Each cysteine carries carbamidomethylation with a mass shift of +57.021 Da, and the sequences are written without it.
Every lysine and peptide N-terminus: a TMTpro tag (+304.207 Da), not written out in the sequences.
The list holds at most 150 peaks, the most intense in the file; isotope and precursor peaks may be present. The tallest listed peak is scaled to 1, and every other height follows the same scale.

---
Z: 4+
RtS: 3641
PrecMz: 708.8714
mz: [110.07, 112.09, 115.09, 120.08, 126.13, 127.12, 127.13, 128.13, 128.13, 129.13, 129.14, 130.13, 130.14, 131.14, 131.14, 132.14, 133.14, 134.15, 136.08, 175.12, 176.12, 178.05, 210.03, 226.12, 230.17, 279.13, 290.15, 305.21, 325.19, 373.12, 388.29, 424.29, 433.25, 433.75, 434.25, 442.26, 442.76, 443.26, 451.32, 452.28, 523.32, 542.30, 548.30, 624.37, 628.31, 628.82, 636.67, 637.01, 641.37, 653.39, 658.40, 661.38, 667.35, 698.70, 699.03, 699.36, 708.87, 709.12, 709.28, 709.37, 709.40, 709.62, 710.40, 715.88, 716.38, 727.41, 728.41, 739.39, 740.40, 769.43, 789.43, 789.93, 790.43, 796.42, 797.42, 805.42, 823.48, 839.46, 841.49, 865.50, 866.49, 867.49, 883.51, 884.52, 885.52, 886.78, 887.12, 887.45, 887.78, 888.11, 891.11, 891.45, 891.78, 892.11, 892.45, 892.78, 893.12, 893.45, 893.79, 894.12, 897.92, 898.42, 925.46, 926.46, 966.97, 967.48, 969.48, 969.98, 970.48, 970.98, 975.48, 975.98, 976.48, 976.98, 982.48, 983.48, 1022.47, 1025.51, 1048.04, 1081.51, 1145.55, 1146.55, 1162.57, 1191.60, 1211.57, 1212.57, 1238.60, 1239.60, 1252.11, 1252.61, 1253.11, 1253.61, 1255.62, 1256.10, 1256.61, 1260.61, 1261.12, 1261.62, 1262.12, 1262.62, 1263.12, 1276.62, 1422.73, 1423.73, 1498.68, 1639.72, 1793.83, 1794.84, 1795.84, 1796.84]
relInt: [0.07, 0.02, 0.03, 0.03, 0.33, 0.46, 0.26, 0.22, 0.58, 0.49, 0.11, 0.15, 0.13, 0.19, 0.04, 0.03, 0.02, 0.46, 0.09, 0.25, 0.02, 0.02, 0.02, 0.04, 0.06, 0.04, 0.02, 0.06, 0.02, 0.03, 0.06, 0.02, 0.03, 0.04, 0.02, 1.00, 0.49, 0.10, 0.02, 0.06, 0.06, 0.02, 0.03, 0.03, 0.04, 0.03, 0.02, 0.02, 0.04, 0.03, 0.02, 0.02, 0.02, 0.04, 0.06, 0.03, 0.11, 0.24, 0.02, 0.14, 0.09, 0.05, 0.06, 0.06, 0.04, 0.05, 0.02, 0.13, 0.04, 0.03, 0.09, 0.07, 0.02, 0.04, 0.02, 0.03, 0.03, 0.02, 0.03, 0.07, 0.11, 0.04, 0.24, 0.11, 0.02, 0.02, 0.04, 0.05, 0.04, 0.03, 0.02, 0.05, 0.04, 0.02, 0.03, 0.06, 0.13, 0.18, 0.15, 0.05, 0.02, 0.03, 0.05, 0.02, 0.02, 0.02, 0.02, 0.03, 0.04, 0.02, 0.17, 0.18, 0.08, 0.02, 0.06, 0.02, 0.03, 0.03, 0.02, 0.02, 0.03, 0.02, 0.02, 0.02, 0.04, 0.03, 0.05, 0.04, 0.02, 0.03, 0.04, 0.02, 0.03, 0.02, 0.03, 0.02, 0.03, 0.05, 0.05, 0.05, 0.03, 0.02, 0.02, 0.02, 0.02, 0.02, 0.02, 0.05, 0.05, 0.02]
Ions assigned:
| m/z | ion |
|---|---|
| 175.12 | y1 +R |
| 290.15 | y2 +D |
| 658.40 | y5 +VIR |
| 883.51 | y7 +PQ |
| 442.26 | y7++ |
| 1255.62 | y10 +PCD |
| 628.31 | y10++ |
| 636.67 | y13+++ +GYK |
| 698.70 | y15+++ +GE |
| 452.28 | b1 +F |
| 523.32 | b2 +A |
| 624.37 | b3 +T |
| 739.39 | b4 +D |
| 796.42 | b5 +G |
| 925.46 | b6 +E |
| 982.48 | b7 +G |
| 1145.55 | b8 +Y |
| 789.43 | b9++ +K |
| 975.48 | b12++ +PCD |
| 886.78 | b18+++ |
| 542.30 | y4-NH3 |
| 641.37 | y5-NH3 |
| 769.43 | y6-NH3 |
| 865.50 | y7-H2O |
| 866.49 | y7-NH3 |
| 433.25 | y7-H2O++ |
| 433.75 | y7-NH3++ |
| 1238.60 | y10-NH3 |
| 966.97 | b12-NH3++ |
| 424.29 | a1 |
| 708.87 | precursor++++ |
| 226.12 | internal PQ |
| 325.19 | internal PQV |
| 373.12 | internal PCD |
| 653.39 | internal GYK |
| 709.40 | internal PQVIRD |
| 805.42 | internal KPCD |
| 112.09 | immonium R-NH3 |
| 120.08 | immonium F |
| 136.08 | immonium Y |
| 305.21 | tag ion |
| 126.13 | tag reporter |
| 127.12 | tag reporter |
| 127.13 | tag reporter |
| 128.13 | tag reporter |
| 128.13 | tag reporter |
| 129.13 | tag reporter |
| 129.14 | tag reporter |
| 130.13 | tag reporter |
| 130.14 | tag reporter |
| 131.14 | tag reporter |
| 131.14 | tag reporter |
| 132.14 | tag reporter |
| 133.14 | tag reporter |
| 134.15 | tag reporter |
| 176.12 | y1 iso1 |
| 434.25 | y7-NH3++ iso1 |
| 442.76 | y7++ iso1 |
| 443.26 | y7++ iso2 |
| 628.82 | y10++ iso1 |
| 637.01 | y13+++ iso1 |
| 699.03 | y15+++ iso1 |
| 699.36 | y15+++ iso2 |
| 709.12 | precursor++++ iso1 |
| 709.37 | precursor++++ iso2 |
| 709.62 | precursor++++ iso3 |
| 710.40 | internal PQVIRD iso1 |
| 740.40 | b4 iso1 |
| 789.93 | b9++ iso1 |
| 790.43 | b9++ iso2 |
| 797.42 | b5 iso1 |
| 867.49 | y7-NH3 iso1 |
| 884.52 | y7 iso1 |
| 885.52 | y7 iso2 |
| 887.12 | b18+++ iso1 |
| 887.45 | b18+++ iso2 |
| 887.78 | b18+++ iso3 |
| 926.46 | b6 iso1 |
| 967.48 | b12-NH3++ iso1 |
| 975.98 | b12++ iso1 |
| 976.48 | b12++ iso2 |
| 976.98 | b12++ iso3 |
| 983.48 | b7 iso1 |
| 1146.55 | b8 iso1 |
| 1239.60 | y10-NH3 iso1 |
| 1256.61 | y10 iso1 |
Leading candidate: FATDGEGYKPCDPQVIRDR (confidence 99%)
Mods: only the fixed ones
Theoretical neutral mass: 2831.4522 Da
Share of listed intensity explained: 79%
From protein: Spectrin beta chain, non-erythrocytic 1 (Sptbn1, Q62261)
Protein positions: 594-612
Precursor neutral mass: 2831.456 Da

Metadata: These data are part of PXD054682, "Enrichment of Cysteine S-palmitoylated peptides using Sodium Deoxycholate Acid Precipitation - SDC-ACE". The study's record names Acyrthosiphon pisum and Mus musculus. Sample conditions: material: tissue membrane protein fraction (pooled TMT mix of six tissues); tmt channels: kidney, heart, brain, liver, brown adipose tissue, white adipose tissue (2 replicates each), tissue mixture; extract: SDC-ACE enriched de-palmitoylated peptides; method: TMTpro labelling, high pH RP fractionation, Orbitrap Exploris 480, HCD; fraction: high pH fraction 05. The peptides come from proteins digested with trypsin. The fragmentation method was HCD.